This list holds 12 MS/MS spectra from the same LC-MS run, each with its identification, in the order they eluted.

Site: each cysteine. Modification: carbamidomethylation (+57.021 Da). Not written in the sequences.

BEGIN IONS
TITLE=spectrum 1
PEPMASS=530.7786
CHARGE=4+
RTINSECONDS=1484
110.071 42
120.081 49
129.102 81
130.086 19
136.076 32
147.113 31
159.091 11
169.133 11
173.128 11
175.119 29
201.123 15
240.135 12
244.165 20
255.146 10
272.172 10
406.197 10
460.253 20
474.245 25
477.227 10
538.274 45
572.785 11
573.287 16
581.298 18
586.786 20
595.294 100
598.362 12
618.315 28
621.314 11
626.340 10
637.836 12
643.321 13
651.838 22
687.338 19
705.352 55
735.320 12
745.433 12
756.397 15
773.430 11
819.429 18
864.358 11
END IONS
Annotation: H immonium (110.07) | internal LS-CO (173.13) | y1+ (175.12) | internal LS (201.12) | y2-NH3+ (255.15) | y2+ (272.17) | y4+ (460.25) | b8++ (474.25) | b9++ (538.27) | b10-NH3++ (586.79) | b10++ (595.29) | y6+ (618.32) | b11-NH3++ (643.32) | b11++ (651.84) | y7-H2O+ (687.34) | y7+ (705.35) | b7+ (819.43)
Interpretation: NPRNSHLQQNLLSGTTSPR
Confidence: 0.99
Neutral mass: 2119.085 Da

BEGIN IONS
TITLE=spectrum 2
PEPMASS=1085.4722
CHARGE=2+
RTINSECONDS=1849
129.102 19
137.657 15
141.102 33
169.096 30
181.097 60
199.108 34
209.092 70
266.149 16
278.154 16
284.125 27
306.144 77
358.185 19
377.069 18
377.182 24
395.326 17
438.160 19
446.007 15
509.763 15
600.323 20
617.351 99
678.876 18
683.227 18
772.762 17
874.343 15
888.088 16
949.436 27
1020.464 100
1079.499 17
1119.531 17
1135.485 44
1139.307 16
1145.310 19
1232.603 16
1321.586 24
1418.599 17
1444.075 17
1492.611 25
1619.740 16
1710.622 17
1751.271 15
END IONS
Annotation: y1-H2O+ (129.10) | internal PA-CO (141.10) | internal PA (169.10) | a2+ (199.11) | b2-H2O+ (209.09) | internal PPA (266.15) | internal PAD (284.13) | b3-H2O+ (306.14) | b4-H2O+ (377.18) | y4-NH3+ (600.32) | y4+ (617.35) | y7+ (949.44) | y8+ (1020.46) | y9+ (1135.49) | y10+ (1321.59) | y11-NH3+ (1418.60) | y12+ (1492.61)
Interpretation: EPPAPADGNWDAGCDQRWK
Confidence: 0.90
Neutral mass: 2168.930 Da

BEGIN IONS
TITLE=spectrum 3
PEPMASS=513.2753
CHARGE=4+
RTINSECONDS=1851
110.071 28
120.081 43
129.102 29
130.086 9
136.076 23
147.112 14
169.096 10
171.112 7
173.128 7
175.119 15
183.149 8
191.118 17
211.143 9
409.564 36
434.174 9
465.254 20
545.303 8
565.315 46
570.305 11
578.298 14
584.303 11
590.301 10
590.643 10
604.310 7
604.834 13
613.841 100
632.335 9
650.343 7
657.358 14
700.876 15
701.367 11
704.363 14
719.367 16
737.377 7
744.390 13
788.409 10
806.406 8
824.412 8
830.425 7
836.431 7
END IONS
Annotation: H immonium (110.07) | F immonium (120.08) | internal PA (169.10) | y1+ (175.12) | a2+ (183.15) | b2+ (211.14) | y10+++ (409.56) | y7++ (465.25) | b6-H2O+ (545.30) | y9++ (565.32) | y16+++ (590.30) | y10-H2O++ (604.83) | y10++ (613.84) | b7-H2O+ (632.34) | b7+ (650.34) | y11++ (657.36) | y12++ (700.88) | b8-H2O+ (719.37) | b8+ (737.38) | y13++ (744.39) | b9-H2O+ (806.41) | b9+ (824.41) | y6+ (830.43) | y15++ (836.43)
Interpretation: LPAPPSSSSPTVVFQSHRR
Confidence: 0.99
Neutral mass: 2049.072 Da

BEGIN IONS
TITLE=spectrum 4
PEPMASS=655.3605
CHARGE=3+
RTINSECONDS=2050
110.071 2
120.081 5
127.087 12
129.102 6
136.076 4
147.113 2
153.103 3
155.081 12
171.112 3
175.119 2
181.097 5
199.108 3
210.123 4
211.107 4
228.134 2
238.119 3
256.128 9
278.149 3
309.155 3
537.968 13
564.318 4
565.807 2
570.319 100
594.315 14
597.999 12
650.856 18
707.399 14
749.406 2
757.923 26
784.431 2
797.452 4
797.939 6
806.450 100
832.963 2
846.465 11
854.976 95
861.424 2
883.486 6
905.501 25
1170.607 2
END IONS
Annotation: a2+ (127.09) | b2+ (155.08) | internal LG (171.11) | y1+ (175.12) | internal PT-H2O (181.10) | internal PT (199.11) | a3+ (228.13) | b3-H2O+ (238.12) | b3+ (256.13) | y10++ (565.81) | y16+++ (570.32) | y11++ (594.32) | y12++ (650.86) | y13++ (707.40) | y14-NH3++ (749.41) | y14++ (757.92) | y15-NH3++ (797.94) | y15++ (806.45) | y16-NH3++ (846.47) | y16++ (854.98) | y8+ (861.42) | y17++ (905.50) | y11-NH3+ (1170.61)
Interpretation: GPTPPTLLGIRQNANTTGR
Confidence: 0.99
Neutral mass: 1963.060 Da

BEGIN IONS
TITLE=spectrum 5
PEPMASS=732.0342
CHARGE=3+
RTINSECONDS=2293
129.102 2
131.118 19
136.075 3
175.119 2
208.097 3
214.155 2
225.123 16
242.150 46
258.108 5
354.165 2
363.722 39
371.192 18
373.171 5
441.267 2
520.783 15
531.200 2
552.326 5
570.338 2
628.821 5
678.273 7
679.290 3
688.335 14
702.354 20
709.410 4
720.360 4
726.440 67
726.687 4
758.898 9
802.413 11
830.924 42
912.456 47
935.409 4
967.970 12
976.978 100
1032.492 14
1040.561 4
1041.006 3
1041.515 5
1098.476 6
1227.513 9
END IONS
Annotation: Y immonium (136.08) | y1+ (175.12) | a2+ (214.16) | b2-NH3+ (225.12) | b2+ (242.15) | internal QE (258.11) | b3-NH3+ (354.17) | y6++ (363.72) | b3+ (371.19) | y3-H2O+ (441.27) | y9++ (520.78) | internal PGLQR (552.33) | y11++ (628.82) | y12++ (702.35) | y6-NH3+ (709.41) | y6+ (726.44) | y13++ (758.90) | y14++ (802.41) | y15++ (830.92) | y16++ (912.46) | y17-H2O++ (967.97) | y17++ (976.98) | y18-NH3++ (1032.49) | y9+ (1040.56) | y18++ (1041.01) | y18++ isotope (1041.52)
Interpretation: LQEYGSIFTDAQDPGLQRR
Confidence: 0.99
Neutral mass: 2193.081 Da

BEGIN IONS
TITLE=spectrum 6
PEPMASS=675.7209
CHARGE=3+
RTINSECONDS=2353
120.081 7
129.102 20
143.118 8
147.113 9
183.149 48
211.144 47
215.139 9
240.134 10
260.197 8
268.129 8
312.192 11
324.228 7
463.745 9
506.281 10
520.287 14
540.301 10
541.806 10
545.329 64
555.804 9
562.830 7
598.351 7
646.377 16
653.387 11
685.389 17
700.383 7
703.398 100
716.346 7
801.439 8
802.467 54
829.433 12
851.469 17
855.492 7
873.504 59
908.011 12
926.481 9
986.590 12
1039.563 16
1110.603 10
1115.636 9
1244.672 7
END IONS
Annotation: y1-H2O+ (129.10) | y1+ (147.11) | a2+ (183.15) | b2+ (211.14) | internal LT (215.14) | y2+ (260.20) | internal PLT (312.19) | b3+ (324.23) | b9++ (520.29) | internal PLTVE (540.30) | y5+ (545.33) | y6+ (646.38) | b6+ (653.39) | y7-H2O+ (685.39) | y7+ (703.40) | y8+ (802.47) | y16++ (851.47) | y9-H2O+ (855.49) | y9+ (873.50) | y17++ (908.01) | y10+ (986.59) | b9+ (1039.56) | y11+ (1115.64) | y12+ (1244.67)
Interpretation: LPLTVEKEEIAVGTPSTLK
Confidence: 0.99
Neutral mass: 2024.141 Da

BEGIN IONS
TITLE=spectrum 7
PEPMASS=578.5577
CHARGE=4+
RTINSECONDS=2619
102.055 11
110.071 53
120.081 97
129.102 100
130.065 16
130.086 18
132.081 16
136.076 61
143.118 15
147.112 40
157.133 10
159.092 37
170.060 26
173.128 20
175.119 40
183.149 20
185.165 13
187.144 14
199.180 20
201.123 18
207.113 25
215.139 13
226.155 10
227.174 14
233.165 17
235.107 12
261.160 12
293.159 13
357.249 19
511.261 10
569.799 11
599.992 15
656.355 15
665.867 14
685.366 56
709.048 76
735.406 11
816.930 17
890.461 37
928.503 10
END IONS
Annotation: E immonium (102.06) | F immonium (120.08) | Y immonium (136.08) | W immonium (159.09) | y1+ (175.12) | internal IF-CO (233.17) | internal IF (261.16) | internal RPEQ (511.26) | y16+++ (656.36) | y11++ (665.87) | y17+++ (685.37) | y18+++ (709.05) | y12-NH3++ (735.41) | y13-NH3++ (816.93) | y14-NH3++ (890.46)
Interpretation: WASGIFYRPEQLARLGQYR
Confidence: 0.90
Neutral mass: 2310.202 Da

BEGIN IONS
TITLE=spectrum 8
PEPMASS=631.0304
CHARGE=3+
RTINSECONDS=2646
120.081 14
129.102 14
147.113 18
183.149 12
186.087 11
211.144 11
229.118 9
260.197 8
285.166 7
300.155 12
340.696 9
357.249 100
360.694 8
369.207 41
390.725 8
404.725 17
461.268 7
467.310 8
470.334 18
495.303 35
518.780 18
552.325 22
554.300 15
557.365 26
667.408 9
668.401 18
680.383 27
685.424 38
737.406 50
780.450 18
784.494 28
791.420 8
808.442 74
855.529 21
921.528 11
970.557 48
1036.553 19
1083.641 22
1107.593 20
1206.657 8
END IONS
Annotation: y1-H2O+ (129.10) | y1+ (147.11) | internal PL-CO (183.15) | internal GQ (186.09) | internal PL (211.14) | internal LD (229.12) | y2+ (260.20) | b3+ (285.17) | internal ALD (300.16) | b7++ (340.70) | y3+ (357.25) | b8-NH3++ (360.69) | b8++ (369.21) | b9++ (404.73) | b10++ (461.27) | a5+ (467.31) | y4+ (470.33) | b5+ (495.30) | b11++ (518.78) | b6+ (552.33) | b12++ (554.30) | y5+ (557.37) | y6-H2O+ (667.41) | y6-NH3+ (668.40) | b7+ (680.38) | y6+ (685.42) | b8+ (737.41) | a9+ (780.45) | y7+ (784.49) | b9-NH3+ (791.42) | b9+ (808.44) | y8+ (855.53) | b10+ (921.53) | y9+ (970.56) | b11+ (1036.55) | y10+ (1083.64) | b12+ (1107.59) | b13+ (1206.66)
Interpretation: RAGPLGQGALDAVQSLPLK
Confidence: 0.99
Neutral mass: 1890.069 Da

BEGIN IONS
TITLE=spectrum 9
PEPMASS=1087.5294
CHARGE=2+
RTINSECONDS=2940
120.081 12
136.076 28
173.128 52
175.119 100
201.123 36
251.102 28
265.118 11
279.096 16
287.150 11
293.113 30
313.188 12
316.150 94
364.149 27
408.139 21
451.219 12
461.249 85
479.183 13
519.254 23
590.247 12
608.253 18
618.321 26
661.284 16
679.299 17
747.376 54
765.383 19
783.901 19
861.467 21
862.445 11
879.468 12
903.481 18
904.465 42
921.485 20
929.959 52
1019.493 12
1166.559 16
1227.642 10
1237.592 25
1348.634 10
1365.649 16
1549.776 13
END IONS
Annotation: F immonium (120.08) | Y immonium (136.08) | a2+ (173.13) | y1+ (175.12) | b2+ (201.12) | internal DY-CO (251.10) | internal YE-CO (265.12) | internal DY (279.10) | internal YE (293.11) | internal ALQ (313.19) | b3+ (316.15) | internal YEA (364.15) | internal DYE (408.14) | y5+ (519.25) | b5-H2O+ (590.25) | b5+ (608.25) | y6+ (618.32) | b6-H2O+ (661.28) | b6+ (679.30) | y14++ (783.90) | y8-H2O+ (903.48) | y8-NH3+ (904.47) | y8+ (921.49) | y16++ (929.96) | y9-NH3+ (1019.49) | y10-NH3+ (1166.56) | y11-NH3+ (1237.59) | y12-NH3+ (1365.65) | y14-NH3+ (1549.78)
Interpretation: SLDYEALQAFDFRVGATDR
Confidence: 0.90
Neutral mass: 2173.044 Da

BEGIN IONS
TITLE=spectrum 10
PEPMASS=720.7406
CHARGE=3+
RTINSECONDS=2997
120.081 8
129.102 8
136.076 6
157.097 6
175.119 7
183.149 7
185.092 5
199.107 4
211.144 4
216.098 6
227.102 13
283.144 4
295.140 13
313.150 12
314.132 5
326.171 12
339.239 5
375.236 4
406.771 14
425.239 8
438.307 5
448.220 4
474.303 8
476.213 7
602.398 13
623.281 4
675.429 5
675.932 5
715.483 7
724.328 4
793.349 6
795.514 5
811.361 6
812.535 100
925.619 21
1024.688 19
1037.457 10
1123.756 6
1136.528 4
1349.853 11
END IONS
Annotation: F immonium (120.08) | Y immonium (136.08) | a2+ (157.10) | y1+ (175.12) | internal IP-CO (183.15) | b2+ (185.09) | internal PE-CO (199.11) | internal IP (211.14) | internal SQ (216.10) | internal PE (227.10) | b3-H2O+ (295.14) | b3+ (313.15) | internal SPE (314.13) | internal PEV (326.17) | internal PLK (339.24) | y3+ (375.24) | y7++ (406.77) | internal PEVV (425.24) | internal PLKV (438.31) | a4+ (448.22) | y4+ (474.30) | b4+ (476.21) | y5+ (602.40) | b5+ (623.28) | y12++ (675.43) | y12++ isotope (675.93) | y6+ (715.48) | b6+ (724.33) | b7-H2O+ (793.35) | y7-NH3+ (795.51) | b7+ (811.36) | y7+ (812.54) | y8+ (925.62) | y9+ (1024.69) | b9+ (1037.46) | y10+ (1123.76) | b10+ (1136.53) | y12+ (1349.85)
Interpretation: PSQYFTSPEVVIPLKVISR
Confidence: 0.99
Neutral mass: 2159.200 Da

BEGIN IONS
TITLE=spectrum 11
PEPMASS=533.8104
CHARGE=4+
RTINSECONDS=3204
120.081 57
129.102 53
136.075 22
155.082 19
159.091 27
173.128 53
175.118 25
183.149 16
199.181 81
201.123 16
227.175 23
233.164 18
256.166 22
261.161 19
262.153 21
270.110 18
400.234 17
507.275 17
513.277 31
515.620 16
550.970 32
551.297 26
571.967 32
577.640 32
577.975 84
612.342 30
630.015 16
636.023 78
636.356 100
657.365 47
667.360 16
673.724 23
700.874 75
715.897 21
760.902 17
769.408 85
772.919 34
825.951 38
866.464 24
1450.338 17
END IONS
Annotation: internal LS-CO (173.13) | y1+ (175.12) | a2+ (199.18) | internal LS (201.12) | b2+ (227.18) | internal LAA (256.17) | y2+ (262.15) | y13+++ (513.28) | y14+++ (550.97) | y16+++ (612.34) | y17+++ (636.02) | y17+++ isotope (636.36) | y11++ (657.37) | y18+++ (673.72) | y12++ (700.87) | y13-NH3++ (760.90) | y13++ (769.41) | y14++ (825.95)
Interpretation: LLAALLHSPQLVERLSESR
Confidence: 0.99
Neutral mass: 2131.212 Da

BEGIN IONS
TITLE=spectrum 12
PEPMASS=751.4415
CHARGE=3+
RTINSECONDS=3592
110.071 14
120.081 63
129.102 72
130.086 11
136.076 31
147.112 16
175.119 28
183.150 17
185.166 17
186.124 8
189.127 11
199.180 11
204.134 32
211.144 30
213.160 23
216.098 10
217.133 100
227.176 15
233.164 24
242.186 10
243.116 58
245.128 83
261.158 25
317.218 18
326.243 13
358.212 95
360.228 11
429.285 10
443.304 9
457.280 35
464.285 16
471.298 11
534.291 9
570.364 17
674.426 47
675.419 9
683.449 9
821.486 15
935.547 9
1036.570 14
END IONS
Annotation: F immonium (120.08) | y1-H2O+ (129.10) | y1-NH3+ (130.09) | Y immonium (136.08) | y1+ (147.11) | internal PL-CO (183.15) | internal LV-CO (185.17) | y2-H2O+ (186.12) | internal II-CO (199.18) | y2+ (204.13) | internal PL (211.14) | internal LV (213.16) | internal TN (216.10) | a2+ (217.13) | internal II (227.18) | internal FL-CO (233.16) | internal IK (242.19) | b2+ (245.13) | internal FL (261.16) | y3+ (317.22) | internal LVI (326.24) | b3+ (358.21) | internal FLV (360.23) | a4+ (429.29) | b4+ (457.28) | y4+ (464.29) | internal PLFI (471.30) | internal IKEY (534.29) | b5+ (570.36) | y6+ (674.43) | b6+ (683.45) | y7+ (821.49)
Interpretation: PFLVIIKEYITNFPLFIGK
Confidence: 0.99
Neutral mass: 2251.303 Da

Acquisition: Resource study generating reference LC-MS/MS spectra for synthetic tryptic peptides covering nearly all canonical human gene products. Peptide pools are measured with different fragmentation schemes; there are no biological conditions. Experimental condition: run type: standard. Ion dissociation was performed by HCD. The peptides are synthetic standards.